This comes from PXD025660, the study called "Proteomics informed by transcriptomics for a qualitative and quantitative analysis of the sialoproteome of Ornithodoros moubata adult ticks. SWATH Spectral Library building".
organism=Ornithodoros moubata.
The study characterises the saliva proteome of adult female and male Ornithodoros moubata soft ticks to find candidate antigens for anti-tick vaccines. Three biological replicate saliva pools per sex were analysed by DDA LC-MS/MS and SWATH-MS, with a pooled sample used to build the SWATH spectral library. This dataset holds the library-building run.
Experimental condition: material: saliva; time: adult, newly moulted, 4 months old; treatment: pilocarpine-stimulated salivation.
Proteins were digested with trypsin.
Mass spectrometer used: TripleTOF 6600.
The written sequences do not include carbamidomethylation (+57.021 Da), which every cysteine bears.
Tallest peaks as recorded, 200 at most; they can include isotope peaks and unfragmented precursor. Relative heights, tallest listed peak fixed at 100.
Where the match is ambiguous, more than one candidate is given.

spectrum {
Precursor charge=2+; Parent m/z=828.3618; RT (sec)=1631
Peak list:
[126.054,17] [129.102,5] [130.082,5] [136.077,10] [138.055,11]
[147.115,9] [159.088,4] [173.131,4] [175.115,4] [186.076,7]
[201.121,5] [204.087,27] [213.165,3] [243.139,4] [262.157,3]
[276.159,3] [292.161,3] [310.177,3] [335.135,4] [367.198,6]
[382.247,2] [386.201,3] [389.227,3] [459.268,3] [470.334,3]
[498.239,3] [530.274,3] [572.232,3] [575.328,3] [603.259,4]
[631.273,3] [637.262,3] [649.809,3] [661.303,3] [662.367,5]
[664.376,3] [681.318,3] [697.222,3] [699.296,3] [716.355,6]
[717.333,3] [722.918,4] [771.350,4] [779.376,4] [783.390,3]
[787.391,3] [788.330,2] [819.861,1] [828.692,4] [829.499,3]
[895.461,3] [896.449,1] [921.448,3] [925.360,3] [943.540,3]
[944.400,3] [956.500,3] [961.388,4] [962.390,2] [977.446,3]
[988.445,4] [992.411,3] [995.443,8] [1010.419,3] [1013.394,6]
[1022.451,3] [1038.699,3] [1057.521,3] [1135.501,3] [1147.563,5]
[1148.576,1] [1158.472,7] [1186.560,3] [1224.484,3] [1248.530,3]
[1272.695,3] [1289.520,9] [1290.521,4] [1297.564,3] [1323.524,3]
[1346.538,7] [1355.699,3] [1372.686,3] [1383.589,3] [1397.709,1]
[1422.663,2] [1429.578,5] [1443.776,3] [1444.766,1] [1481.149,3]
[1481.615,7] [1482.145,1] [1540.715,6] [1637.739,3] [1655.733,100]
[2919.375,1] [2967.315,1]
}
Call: DNEGRYPYYMGYK
Match probability: 99%
Other candidates: none
Modified residues: none
Elemental formula: C75H102N18O23S
Theoretical neutral mass: 1654.7086 Da
Cleavages seen: 9 of 12
Protein: Salivary lipocalin (TSGP1, F6K8G8)
Species: Ornithodoros moubata
Neutral mass: 1654.709 Da
Residues the ladder does not order: N2-E3, G4-R5, P7-Y8
Identified fragments:
1655.733,prec
136.077,Y immonium
1289.520,b10
147.115,y1
995.443,b8
1158.472,b9
1346.538,b11
367.198,y3
1540.715,y12
129.102,y1-H2O
130.082,y1-NH3
1290.521,b10 isotope
921.448,y7
310.177,y2
498.239,y4
661.303,y5
977.446,b8-H2O
292.161,y2-H2O
572.232,b5
1297.564,y10
819.861,prec-NH3²⁺